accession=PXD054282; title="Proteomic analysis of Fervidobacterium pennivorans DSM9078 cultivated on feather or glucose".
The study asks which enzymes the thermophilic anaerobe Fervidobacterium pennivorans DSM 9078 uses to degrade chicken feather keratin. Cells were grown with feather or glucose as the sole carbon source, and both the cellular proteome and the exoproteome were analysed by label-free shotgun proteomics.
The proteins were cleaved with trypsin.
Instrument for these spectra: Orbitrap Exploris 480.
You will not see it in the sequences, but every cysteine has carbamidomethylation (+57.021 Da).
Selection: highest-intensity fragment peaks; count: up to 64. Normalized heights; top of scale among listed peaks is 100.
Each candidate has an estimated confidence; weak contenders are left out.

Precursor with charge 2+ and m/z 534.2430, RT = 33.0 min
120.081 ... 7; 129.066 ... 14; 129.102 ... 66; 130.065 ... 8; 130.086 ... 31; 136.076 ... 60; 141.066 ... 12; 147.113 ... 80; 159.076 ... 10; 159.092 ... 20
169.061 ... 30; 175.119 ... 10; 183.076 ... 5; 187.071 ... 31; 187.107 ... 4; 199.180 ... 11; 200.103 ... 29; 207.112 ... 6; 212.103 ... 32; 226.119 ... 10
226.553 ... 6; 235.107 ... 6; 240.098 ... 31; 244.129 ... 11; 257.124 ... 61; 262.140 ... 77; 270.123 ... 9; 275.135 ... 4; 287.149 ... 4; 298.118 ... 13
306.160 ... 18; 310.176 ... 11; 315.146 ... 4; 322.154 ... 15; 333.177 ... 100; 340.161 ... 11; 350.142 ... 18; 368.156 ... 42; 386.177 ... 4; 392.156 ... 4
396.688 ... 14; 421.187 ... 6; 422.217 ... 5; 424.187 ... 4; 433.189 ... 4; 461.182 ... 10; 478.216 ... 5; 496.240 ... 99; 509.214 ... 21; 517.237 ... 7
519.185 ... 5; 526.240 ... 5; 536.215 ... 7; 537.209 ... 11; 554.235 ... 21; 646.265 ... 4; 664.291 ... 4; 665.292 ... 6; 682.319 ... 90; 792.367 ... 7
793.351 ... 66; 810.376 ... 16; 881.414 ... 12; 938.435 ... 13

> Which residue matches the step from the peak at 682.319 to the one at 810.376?
The gap equals 128.057 and corresponds to glutamine (Q), which has a residue mass of 128.059.

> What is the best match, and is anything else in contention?
EGAQWYADK, probability 0.99

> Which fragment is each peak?
129.066 internal-GA
129.102 y1-H2O+
130.086 y1-NH3+
136.076 imm. Y
147.113 y1+
159.076 a2+
159.092 imm. W
169.061 b2-H2O+
187.071 b2+
200.103 internal-AQ
207.112 internal-YA-CO
235.107 internal-YA
240.098 b3-H2O+
244.129 y2-H2O+
257.124 internal-GAQ
262.140 y2+
287.149 internal-QW-CO
315.146 internal-QW
333.177 y3+
368.156 b4-H2O+
396.688 y6-H2O++
421.187 internal-WYA
496.240 y4+
536.215 internal-WYAD
554.235 b5-H2O+
665.292 y5-NH3+
682.319 y5+
792.367 y6-H2O+
793.351 y6-NH3+
810.376 y6+
881.414 y7+
938.435 y8+

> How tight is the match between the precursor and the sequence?
Expected m/z 534.2433; deviation -0.5 ppm.